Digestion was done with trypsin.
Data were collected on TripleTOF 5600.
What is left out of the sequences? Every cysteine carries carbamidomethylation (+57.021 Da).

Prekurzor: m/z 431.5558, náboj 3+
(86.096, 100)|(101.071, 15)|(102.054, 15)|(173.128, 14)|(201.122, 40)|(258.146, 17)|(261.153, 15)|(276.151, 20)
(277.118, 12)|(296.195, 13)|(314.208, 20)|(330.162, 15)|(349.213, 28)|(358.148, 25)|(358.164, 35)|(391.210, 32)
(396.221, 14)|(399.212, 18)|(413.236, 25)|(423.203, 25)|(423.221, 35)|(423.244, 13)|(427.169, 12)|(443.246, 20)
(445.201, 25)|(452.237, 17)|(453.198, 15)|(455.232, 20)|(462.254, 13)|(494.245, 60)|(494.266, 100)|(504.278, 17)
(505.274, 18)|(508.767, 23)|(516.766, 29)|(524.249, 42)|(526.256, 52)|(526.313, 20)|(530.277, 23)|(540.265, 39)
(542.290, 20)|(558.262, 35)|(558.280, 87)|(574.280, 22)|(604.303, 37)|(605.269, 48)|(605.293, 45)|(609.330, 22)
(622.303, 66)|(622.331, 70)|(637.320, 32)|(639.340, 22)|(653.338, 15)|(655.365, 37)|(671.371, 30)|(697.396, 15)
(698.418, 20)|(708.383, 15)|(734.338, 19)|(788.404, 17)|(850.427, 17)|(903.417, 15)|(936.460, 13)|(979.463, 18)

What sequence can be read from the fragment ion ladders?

From precursor m/z 431.5558 and charge 3+, the neutral mass comes to 1291.646 Da.

Reading the y ions from the C-terminus, with water plus a proton (19.018) as the start:
y2 276.151: +257.133 = possibly A + W, or E + K, or R + T
y3 423.221: +147.070 = F
y4 494.266: +71.045 = A
y5 622.331: +128.065 = Q
y7 850.427: +228.096 = possibly D + L/I, or E + V, or M + P, or N + N
y8 979.463: +129.036 = E
Spacing between the final y ion and MH+: 313.19 = residues not identified by this step

b ions read from the N-terminal end; the starting point is a proton (1.007):
b2 201.122: +200.115 = possibly L/I + S, or T + V
b3 314.208: +113.086 = L/I
b4 443.246: +129.038 = E
b5 558.280: +115.034 = D
b6 671.371: +113.091 = L/I

Reading, N- to C-terminus: (200.115 Da)LEDLQAF(257.133 Da) (unresolved stretches are given as masses). L is written for L/I.

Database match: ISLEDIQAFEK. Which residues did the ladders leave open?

The gap of 200.115 is IS, calculated 200.116.
The gap of 257.133 is EK, calculated 257.138.
Calculated mass 1291.666 Da; observed 1291.646 Da.

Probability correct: 99%
Fragment annotation: y2 = 276.151, y3 = 423.221, y4 = 494.266, y5 = 622.331, y7 = 850.427, y8 = 979.463, b2 = 201.122, b3 = 314.208, b4 = 443.246, b5 = 558.280, b6 = 671.371, y2-H2O = 258.146, y5-H2O = 604.303, y5-NH3 = 605.293, b3-H2O = 296.195, b5-H2O = 540.265, b6-H2O = 653.338, a2 = 173.128, a5 = 530.277, internal-FE = 277.118, internal-SLE = 330.162, immonium L/I = 86.096, immonium Q = 101.071, immonium E = 102.054